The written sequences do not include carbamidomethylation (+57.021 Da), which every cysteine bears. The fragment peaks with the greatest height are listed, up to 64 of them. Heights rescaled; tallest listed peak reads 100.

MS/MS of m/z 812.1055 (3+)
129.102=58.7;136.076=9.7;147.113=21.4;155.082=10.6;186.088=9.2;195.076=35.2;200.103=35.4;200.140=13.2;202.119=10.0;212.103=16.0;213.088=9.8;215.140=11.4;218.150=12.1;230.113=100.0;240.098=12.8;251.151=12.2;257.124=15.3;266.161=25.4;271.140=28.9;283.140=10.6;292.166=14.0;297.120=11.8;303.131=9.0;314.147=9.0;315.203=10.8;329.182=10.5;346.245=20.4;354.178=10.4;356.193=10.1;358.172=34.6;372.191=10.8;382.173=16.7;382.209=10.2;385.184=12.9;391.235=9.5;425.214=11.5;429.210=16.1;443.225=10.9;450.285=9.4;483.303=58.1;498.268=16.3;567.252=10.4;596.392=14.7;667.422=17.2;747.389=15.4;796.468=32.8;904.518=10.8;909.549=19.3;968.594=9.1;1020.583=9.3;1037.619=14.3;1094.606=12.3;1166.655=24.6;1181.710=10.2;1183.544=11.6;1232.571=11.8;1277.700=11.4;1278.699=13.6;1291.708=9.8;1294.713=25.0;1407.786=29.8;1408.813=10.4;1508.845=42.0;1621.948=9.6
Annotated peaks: y1 (147.113), y2 (218.150), y3 (346.245), y4 (483.303), y5 (596.392), y6 (667.422), y7 (796.468), y8 (909.549), y9 (1037.619), y10 (1166.655), y11 (1294.713), y12 (1407.786), y13 (1508.845), b2 (230.113), b3 (358.172), b4 (429.210), y1-H2O (129.102), y2-H2O (200.140), y9-NH3 (1020.583), b2-H2O (212.103), b2-NH3 (213.088), a2 (202.119), internal-AN (186.088), internal-QA (200.103), internal-IT (215.140), internal-IH (251.151), internal-QQ (257.124), internal-HK (266.161), internal-QAA (271.140), internal-QAN (314.147), internal-NIT (329.182), internal-AQAN (385.184), internal-AIHK (450.285)
Proposed peptides:
1. TQQAAQANITLQEQIEAIHKAK - confident
Modifications: none; Monoisotopic mass: 2433.2976 Da; Protein: Splicing factor 3A subunit 1 (SF3A1, Q15459); Protein positions: 512-533; Taxon: Homo sapiens

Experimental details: Species of origin: Homo sapiens. Enzymatic digestion was performed using trypsin. Fragmentation: HCD.